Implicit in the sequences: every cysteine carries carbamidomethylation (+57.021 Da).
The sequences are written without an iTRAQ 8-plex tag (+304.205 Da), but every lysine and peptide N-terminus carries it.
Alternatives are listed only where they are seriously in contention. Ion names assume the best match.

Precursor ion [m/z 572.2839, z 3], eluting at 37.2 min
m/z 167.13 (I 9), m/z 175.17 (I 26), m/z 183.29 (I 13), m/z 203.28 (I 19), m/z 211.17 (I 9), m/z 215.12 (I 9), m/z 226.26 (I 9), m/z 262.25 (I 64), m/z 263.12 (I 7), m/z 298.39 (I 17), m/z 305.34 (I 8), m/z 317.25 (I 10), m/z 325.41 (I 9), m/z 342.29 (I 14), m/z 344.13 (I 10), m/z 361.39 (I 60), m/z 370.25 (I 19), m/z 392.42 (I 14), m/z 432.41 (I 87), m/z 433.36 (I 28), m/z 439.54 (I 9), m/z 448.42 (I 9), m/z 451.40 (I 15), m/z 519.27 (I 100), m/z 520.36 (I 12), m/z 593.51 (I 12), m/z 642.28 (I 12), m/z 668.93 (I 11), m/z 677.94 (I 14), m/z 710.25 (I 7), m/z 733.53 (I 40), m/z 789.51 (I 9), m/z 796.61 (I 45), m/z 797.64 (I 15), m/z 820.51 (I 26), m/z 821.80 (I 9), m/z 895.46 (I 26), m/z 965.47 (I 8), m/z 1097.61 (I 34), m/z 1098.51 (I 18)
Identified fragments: y1 +R at 175.17, y2 +S at 262.25, y3 +V at 361.39, y4 +A at 432.41, y5 +S at 519.27, y7 +DV at 733.53, y8 +S at 820.51, b1 +S at 392.42, b5 at 796.61, b6 +V at 895.46, b8 +SD at 1097.61, b10++ +VS at 642.28, b11++ +A at 677.94, b11-H2O++ at 668.93, a2 or y9-H2O++ at 451.40, y4 13C at 433.36, y5 13C at 520.36, b5 13C at 797.64, b8 13C at 1098.51
Sequence: SSDSDVSDVSAVSR
Match confidence: confident, 99%
Not ruled out: none
PTMs: only the fixed ones
Error: -1.5 ppm
Bond coverage: 10 of 13
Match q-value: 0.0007
Residues the ladder does not order: S2-D5

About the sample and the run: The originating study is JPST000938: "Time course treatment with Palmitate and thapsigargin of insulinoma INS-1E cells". Material from Rattus rattus was analysed. Proteins digested, iTRAQ 8-plex labelled, pooled, fractionated by liquid chromatography (fractions each run separately), analysed by LC-MS/MS on LTQ Orbitrap Velos. Sample details: material: INS-1E insulinoma cells; strain: INS-1E. Peptides were produced with trypsin as the protease. Acquisition details: instrument LTQ Orbitrap Velos, fragmentation CID. Fragment m/z values are accurate only to about 0.5.